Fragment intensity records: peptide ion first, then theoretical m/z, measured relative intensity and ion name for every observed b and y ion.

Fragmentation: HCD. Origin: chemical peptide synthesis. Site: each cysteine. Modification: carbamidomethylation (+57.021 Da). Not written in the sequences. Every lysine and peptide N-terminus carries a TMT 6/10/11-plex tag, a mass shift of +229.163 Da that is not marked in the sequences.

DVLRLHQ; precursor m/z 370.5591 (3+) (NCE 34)
147.0764 , 28 [y1]
284.1353 , 5 [y2]
345.1971 , 33 [b1]
357.2290 , 100 [b4(2+)]
413.7710 , 13 [b5(2+)]
444.2656 , 19 [b2]
482.3005 , 34 [b6(2+)]
557.3496 , 8 [b3]
826.5348 , 3 [b5]

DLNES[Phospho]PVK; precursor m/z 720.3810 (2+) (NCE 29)
345.1971 , 37 [b1]
376.2757 , 73 [y1]
458.2812 , 13 [b2]
475.3441 , 3 [y2]
572.3242 , 12 [b3]
572.3969 , 100 [y3]
701.3668 , 21 [b4]
1064.4863 , 3 [b7]
1095.5648 , 3 [y7]

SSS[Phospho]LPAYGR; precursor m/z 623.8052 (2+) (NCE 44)
175.1190 , 100 [y1]
232.1404 , 28 [y2]
282.1505 , 2 [y5(2+)]
317.2022 , 49 [b1]
395.2037 , 17 [y3]
404.2343 , 28 [b2]
466.2408 , 9 [y4]
563.2936 , 63 [y5]
676.3777 , 17 [y6]
852.4066 , 1 [b6]

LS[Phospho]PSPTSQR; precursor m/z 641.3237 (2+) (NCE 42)
175.1190 , 96 [y1]
294.6586 , 2 [y5(2+)]
303.1775 , 16 [y2]
343.2543 , 78 [b1]
390.2096 , 14 [y3]
491.2572 , 3 [y4]
510.2526 , 10 [b2]
588.3100 , 40 [y5]
675.3420 , 6 [y6]
694.3374 , 3 [b4]
772.3948 , 100 [y7]

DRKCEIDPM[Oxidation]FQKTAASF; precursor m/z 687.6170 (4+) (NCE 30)
166.0863 , 12 [y1]
253.1183 , 14 [y2]
324.1554 , 2 [y3]
345.1971 , 1 [b1]
383.2147 , 1 [b5(3+)]
459.2516 , 100 [b7(3+)]
491.6026 , 6 [b8(3+)]
540.6144 , 16 [b9(3+)]
564.8162 , 2 [y8(2+)]
574.3184 , 5 [b5(2+)]
630.8604 , 2 [b6(2+)]
632.3234 , 6 [b11(3+)]
686.8602 , 1 [y10(2+)]
688.3738 , 91 [b7(2+)]
736.9002 , 1 [b8(2+)]
751.4094 , 7 [b12(3+)]
785.0919 , 3 [b13(3+)]
808.7709 , 6 [b14(3+)]
810.4179 , 5 [b9(2+)]
832.4500 , 6 [b15(3+)]
853.4981 , 5 [y6]
861.4606 , 2 [b16(3+)]
883.9521 , 1 [b10(2+)]
981.5566 , 2 [y7]
1128.6251 , 1 [y8]
1372.7133 , 1 [y10]

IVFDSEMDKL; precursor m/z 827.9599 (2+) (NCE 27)
343.2543 , 67 [b1]
442.3227 , 33 [b2]
489.3598 , 100 [y2]
704.4180 , 67 [b4]
762.4127 , 33 [b9(2+)]
951.5018 , 67 [y6]
1166.5601 , 33 [b8]

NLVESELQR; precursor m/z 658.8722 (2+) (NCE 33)
175.1190 , 66 [y1]
303.1775 , 5 [y2]
344.2131 , 49 [b1]
416.2616 , 49 [y3]
457.2972 , 45 [b2]
556.3656 , 40 [b3]
632.3362 , 53 [y5]
685.4082 , 57 [b4]
761.3788 , 29 [y6]
772.4402 , 27 [b5]
860.4472 , 44 [y7]
901.4828 , 100 [b6]
973.5313 , 44 [y8]
1014.5669 , 36 [b7]
1142.6255 , 28 [b8]